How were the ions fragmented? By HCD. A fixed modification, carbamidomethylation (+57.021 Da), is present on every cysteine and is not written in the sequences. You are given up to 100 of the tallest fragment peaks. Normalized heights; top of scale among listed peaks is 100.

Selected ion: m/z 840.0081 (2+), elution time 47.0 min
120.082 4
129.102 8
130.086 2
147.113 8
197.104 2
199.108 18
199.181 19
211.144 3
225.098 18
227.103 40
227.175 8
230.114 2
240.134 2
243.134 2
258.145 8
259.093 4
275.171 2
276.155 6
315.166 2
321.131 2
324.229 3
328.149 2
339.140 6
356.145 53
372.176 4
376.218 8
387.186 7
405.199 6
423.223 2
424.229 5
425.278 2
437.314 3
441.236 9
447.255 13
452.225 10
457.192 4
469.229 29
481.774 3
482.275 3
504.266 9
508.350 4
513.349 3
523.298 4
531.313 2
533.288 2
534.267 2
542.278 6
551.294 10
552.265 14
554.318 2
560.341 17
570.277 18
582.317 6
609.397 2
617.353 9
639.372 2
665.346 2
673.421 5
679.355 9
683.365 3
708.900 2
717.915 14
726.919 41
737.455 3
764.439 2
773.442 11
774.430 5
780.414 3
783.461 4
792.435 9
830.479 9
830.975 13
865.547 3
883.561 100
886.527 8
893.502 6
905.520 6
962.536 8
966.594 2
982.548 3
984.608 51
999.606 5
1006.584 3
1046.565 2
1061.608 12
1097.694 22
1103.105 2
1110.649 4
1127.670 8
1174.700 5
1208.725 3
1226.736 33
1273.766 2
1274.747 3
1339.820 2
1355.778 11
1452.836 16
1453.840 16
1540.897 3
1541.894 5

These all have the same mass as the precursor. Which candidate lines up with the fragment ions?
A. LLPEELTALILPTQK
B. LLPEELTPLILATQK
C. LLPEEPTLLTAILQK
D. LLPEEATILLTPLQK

Chosen: B (LLPEELTPLILATQK). Matched fragment ions of the b and y series: 14 for A, 19 for B, 16 for C and 11 for D.

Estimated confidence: good
Peak identities: 129.10 y1-H2O, 130.09 y1-NH3, 147.11 y1, 199.11 internal TP, 199.18 a2, 211.14 internal LP, 227.10 internal PE, 227.18 b2, 230.11 internal TQ, 243.13 internal EL, 258.15 y2-NH3, 259.09 internal EE, 275.17 y2, 324.23 b3, 356.15 internal PEE, 372.18 internal EEL, 376.22 y3, 425.28 internal LTPL, 437.31 internal PLIL, 441.24 internal ELTP, 447.26 y4, 469.23 internal LPEE, 508.35 internal PLILA, 554.32 a5, 560.34 y5, 570.28 internal PEELT, 582.32 b5, 609.40 internal PLILAT, 673.42 y6, 717.92 y13-H2O++, 726.92 y13++, 783.46 y14++, 865.55 y8-H2O, 883.56 y8, 893.50 b8, 966.59 y9-H2O, 984.61 y9, 1006.58 b9, 1097.69 y10, 1208.73 y11-H2O, 1226.74 y11, 1355.78 y12, 1452.84 y13, 1453.84 y13 isotope